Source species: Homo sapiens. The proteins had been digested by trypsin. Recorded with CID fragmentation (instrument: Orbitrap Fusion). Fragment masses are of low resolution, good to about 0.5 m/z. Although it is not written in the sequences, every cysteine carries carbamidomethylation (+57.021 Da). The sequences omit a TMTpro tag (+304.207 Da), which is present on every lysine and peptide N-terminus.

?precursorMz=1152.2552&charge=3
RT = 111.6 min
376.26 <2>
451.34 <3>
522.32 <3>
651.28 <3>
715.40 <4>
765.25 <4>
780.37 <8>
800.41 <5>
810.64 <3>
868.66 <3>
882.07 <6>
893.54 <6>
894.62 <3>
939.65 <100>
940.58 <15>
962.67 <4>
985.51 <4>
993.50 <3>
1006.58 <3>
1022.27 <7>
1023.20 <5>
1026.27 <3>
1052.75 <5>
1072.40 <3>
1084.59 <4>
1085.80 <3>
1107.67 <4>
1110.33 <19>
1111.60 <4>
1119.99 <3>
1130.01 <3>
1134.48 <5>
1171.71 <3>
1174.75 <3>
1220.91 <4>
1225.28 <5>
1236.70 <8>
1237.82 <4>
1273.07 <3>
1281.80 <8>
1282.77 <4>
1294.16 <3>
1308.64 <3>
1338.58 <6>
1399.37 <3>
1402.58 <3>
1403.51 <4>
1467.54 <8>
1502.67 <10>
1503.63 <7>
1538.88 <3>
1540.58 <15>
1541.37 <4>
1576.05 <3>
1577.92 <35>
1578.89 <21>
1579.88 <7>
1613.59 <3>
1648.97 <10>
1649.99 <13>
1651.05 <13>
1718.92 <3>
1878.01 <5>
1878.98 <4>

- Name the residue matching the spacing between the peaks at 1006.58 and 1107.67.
  Gap: 101.09 | Match: threonine (T) | Residue mass: 101.05

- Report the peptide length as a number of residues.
  It contains 26 residues.

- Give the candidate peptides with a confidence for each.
  1. APEAAAAEREEVAYDPEDETILEEAK, very high, 99%

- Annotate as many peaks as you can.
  [(451.34, "y1"), (522.32, "y2"), (780.37, "y4"), (893.54, "y5"), (1006.58, "y6"), (1107.67, "y7"), (1236.70, "y8"), (1577.92, "y11"), (1220.91, "y18(2+)"), (1540.58, "y25(2+)"), (376.26, "b1"), (1171.71, "b9"), (715.40, "b11(2+)"), (800.41, "b13(2+)"), (882.07, "b14(2+)"), (1878.01, "b15"), (939.65, "b15(2+)"), (1052.75, "b17(2+)"), (1110.33, "b18(2+)"), (1174.75, "b19(2+)"), (1225.28, "b20(2+)"), (1281.80, "b21(2+)"), (1467.54, "b24(2+)"), (1502.67, "b25(2+)"), (894.62, "y5 M+1"), (1237.82, "y8 M+1"), (1578.89, "y11 M+1"), (1878.98, "b15 M+1")]

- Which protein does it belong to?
  Death-inducer obliterator 1 (DIDO1, Q9BTC0), residues 1413 to 1438.

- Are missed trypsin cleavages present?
  1, after R9.

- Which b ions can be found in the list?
  b1, b9, b11, b13, b14, b15, b17, b18, b19, b20, b21, b24 and b25.